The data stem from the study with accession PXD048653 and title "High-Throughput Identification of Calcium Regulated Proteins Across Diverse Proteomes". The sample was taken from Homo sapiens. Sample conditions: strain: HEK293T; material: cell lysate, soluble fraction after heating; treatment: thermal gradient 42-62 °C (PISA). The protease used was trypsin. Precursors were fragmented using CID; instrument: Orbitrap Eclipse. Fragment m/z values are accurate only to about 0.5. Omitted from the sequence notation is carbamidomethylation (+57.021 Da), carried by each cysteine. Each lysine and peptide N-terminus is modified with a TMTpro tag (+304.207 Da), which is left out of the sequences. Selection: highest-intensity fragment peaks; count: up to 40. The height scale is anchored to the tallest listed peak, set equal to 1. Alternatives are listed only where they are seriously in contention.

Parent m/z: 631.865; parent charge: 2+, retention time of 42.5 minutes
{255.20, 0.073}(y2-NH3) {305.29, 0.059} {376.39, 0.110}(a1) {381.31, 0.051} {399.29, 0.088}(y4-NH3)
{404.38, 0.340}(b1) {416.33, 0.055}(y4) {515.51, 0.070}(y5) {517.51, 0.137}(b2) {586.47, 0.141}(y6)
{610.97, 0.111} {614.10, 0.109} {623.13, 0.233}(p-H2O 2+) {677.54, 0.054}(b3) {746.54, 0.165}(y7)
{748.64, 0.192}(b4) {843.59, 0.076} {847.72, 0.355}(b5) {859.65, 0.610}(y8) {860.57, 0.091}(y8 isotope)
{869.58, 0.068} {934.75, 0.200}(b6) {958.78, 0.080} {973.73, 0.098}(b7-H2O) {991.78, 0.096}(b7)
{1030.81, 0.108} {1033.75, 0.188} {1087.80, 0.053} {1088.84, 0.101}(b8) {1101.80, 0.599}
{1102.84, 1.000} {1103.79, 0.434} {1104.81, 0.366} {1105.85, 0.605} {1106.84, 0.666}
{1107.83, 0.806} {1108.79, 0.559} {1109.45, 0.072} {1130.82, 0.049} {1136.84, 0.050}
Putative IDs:
* VLCAVSGPR, 99%
PTMs: only the fixed ones
Chemical formula: C48[13C]7H96N14[15N]2O15S
Monoisotopic mass: 1261.7137 Da
Share of listed intensity explained: 34%
Source protein: Exosome complex component MTR3 (EXOSC6, Q5RKV6)
Protein's organism: Homo sapiens
Measured neutral mass: 1261.715 Da